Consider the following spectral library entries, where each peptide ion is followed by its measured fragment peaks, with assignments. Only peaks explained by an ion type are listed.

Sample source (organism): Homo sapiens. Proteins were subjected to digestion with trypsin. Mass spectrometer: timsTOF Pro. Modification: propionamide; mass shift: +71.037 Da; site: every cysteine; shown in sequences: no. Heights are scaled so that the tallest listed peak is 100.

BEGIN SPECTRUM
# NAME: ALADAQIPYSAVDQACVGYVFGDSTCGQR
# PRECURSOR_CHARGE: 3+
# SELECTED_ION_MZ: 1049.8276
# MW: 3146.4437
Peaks
360.198	6% (y3),
442.230	8% (b5),
521.220	5% (y9++),
534.247	10% (y4),
542.291	4% (a6),
570.293	23% (b6),
570.768	3% (y10++),
635.297	6% (y5),
666.338	10% (b7-NH3),
680.794	3% (y12++),
683.370	100% (b7),
730.333	4% (y13++),
817.351	8% (y14++),
837.348	9% (y7),
894.376	23% (y8),
1023.950	3% (y18++),
1030.514	5% (b10),
1041.444	46% (y9),
1140.500	6% (y10),
1233.048	30% (y22++),
1360.586	16% (y12)
END SPECTRUM
How sure: 99%

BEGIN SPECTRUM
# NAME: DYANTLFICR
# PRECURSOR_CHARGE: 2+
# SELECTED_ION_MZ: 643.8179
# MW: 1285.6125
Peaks
251.103	48% (a2),
279.099	19% (b2),
287.133	9% (int ANT),
349.169	18% (y2),
350.137	14% (b3),
462.249	36% (y3),
464.176	6% (b4),
547.208	7% (b5-H2O),
565.225	12% (b5),
609.320	100% (y4),
722.400	43% (y5),
823.449	37% (y6),
920.479	41% (y7-NH3),
937.491	67% (y7),
991.511	12% (y8-NH3),
1008.529	46% (y8)
END SPECTRUM
How sure: 99%

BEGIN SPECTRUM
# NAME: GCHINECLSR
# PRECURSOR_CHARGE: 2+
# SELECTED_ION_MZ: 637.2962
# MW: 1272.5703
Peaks
232.073	6% (b2),
251.150	8% (int HI),
312.112	5% (int CH),
369.136	49% (b3),
375.240	7% (y3),
482.221	23% (b4),
521.761	82% (y8++),
549.283	28% (y4),
596.257	14% (b5),
608.783	15% (y9++),
628.289	7% (precursor-H2O++),
628.784	13% (precursor-NH3++),
678.329	8% (y5),
725.302	7% (b6),
775.345	7% (y6-NH3),
792.367	100% (y6),
899.345	5% (b7),
905.449	86% (y7),
1042.512	22% (y8)
END SPECTRUM
How sure: 99%

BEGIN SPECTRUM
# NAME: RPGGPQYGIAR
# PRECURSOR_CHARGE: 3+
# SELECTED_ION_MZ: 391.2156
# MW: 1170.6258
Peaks
229.130	5% (y2-NH3),
294.158	5% (b3-NH3),
311.184	5% (b3),
340.211	14% (a4),
350.196	5% (b4-H2O),
359.237	8% (y3),
368.206	100% (b4),
378.697	5% (b7++),
394.211	5% (y7-NH3++),
416.264	65% (y4),
465.256	6% (b5),
562.295	7% (y5-NH3),
565.322	27% (a6),
579.327	68% (y5),
593.315	33% (b6),
690.359	25% (y6-NH3),
796.375	3% (b8-NH3),
813.385	3% (b8)
END SPECTRUM
How sure: 99%